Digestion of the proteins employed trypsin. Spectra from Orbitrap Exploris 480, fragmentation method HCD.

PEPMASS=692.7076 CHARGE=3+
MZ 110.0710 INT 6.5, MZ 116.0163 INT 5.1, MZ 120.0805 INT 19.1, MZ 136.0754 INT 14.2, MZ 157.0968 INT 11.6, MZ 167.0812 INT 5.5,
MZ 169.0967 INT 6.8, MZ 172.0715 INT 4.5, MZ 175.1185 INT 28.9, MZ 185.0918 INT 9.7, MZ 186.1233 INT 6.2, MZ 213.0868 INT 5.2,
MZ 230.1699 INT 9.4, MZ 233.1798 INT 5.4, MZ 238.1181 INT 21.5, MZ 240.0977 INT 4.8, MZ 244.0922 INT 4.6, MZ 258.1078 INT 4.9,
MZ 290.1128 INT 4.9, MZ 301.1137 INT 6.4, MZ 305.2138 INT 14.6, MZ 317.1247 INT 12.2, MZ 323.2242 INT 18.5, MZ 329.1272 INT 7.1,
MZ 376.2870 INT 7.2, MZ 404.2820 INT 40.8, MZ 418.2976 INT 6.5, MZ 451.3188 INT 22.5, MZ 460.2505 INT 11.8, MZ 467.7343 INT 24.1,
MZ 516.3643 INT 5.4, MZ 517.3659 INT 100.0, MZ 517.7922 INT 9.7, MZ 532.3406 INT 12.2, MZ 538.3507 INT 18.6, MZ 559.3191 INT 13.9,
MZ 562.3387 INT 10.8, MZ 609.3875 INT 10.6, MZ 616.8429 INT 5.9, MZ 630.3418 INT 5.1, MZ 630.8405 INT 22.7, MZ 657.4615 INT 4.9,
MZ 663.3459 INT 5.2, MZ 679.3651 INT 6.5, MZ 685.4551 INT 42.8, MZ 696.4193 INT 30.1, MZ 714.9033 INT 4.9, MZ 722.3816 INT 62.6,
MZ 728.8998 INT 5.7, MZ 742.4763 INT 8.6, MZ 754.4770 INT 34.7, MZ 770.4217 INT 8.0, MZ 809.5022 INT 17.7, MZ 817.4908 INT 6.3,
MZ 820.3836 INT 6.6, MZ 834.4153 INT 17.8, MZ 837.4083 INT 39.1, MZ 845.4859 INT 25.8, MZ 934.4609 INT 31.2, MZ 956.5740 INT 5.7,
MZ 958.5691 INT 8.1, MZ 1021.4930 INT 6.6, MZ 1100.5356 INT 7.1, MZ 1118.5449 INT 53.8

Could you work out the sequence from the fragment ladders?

For precursor m/z 692.7076 and charge 3+: neutral mass 2075.101 Da.

y ions read from the C-terminal end; the starting point is water plus a proton (19.018):
y1 175.1185: +156.1007 = R
y(n) 460.2505: +285.1320 = a gap that may be E + R, or V + W (this step gives no order)
y(n) 559.3191: +99.0686 = V
y(n) 722.3816: +163.0625 = Y
y(n) 837.4083: +115.0267 = perhaps D
y(n) 934.4609: +97.0526 = P
y(n) 1021.4930: +87.0321 = S
y(n) 1118.5449: +97.0519 = P
Last y ion to MH+: 957.56 = an unread stretch

The b ladder begins at 1.007 (a proton) and is read from the N-terminus:
b1 404.2820: +403.2747 = V with the terminal +304.21
b2 517.3659: +113.0839 = L/I
b4 685.4551: +168.0892 = a gap that may be A + P (this step gives no order)
b5 845.4859: +160.0308 = C(+57.02)
b6 958.5691: +113.0832 = L/I

These singly charged ions give only part of the sequence: [+304.2071]-VL(168.0892 Da)C[+57.0215]LPSP(115.0267 Da)YV(285.1320 Da)R. Read L as L or I.

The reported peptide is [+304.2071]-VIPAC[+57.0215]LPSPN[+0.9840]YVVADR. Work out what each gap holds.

168.0892: PA, 168.090 by calculation
115.0267: N[+0.9840], 115.027 by calculation
285.1320: VAD, 285.132 by calculation
The whole peptide comes to 2075.105 Da, against 2075.101 measured.

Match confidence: 99%
Fragment assignments: b2 = 517.37; y6 = 722.38; y10 = 1118.54; b4 = 685.46; b1 = 404.28; y7 = 837.41; y8 = 934.46; y1 = 175.12; b5 = 845.49; y8 2+ = 467.73; cleaved tag = 305.21; imm Y = 136.08; y5 = 559.32; y4 = 460.25; internal PS-CO = 157.10; internal PS = 185.09; b6 = 958.57; a1 = 376.29; y10-H2O = 1100.54; internal PAC[+57.0215] = 329.13; internal PA = 169.10; y9 = 1021.49; y7-NH3 = 820.38; a5 = 817.49; internal PS-H2O = 167.08; internal PN[+0.9840] = 213.09; a4 = 657.46